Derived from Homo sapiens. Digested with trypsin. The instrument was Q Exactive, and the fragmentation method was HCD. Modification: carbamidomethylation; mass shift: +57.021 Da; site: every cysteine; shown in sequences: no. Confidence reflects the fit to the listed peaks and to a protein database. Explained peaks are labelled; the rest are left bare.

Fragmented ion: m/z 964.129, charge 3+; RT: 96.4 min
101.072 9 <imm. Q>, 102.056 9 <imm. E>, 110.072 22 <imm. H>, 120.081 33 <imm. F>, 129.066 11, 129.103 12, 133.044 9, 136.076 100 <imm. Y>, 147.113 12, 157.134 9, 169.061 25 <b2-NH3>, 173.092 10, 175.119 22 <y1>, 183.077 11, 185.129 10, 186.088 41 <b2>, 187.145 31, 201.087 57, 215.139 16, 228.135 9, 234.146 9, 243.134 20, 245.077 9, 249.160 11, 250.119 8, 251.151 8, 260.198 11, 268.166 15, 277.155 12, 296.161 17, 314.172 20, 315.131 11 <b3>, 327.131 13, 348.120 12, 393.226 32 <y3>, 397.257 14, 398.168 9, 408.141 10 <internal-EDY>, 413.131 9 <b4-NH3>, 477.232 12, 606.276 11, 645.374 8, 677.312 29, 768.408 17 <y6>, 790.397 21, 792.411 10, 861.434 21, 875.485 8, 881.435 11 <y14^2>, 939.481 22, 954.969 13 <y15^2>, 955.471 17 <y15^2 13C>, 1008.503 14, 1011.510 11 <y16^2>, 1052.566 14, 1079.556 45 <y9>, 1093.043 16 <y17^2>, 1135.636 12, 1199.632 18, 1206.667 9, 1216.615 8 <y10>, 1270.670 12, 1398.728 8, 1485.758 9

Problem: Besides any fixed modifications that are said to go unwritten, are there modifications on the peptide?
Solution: Yes - a diglycine remnant of ubiquitin on K10.

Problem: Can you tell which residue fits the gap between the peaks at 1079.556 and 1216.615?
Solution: That is a gap of 137.059, so it matches histidine (H) (residue mass 137.059).

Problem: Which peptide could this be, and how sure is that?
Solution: GQEDYIYLFK[+114.0429]DSTHPVDFLDAFR
Chance of being right: 99%
Close rivals: none close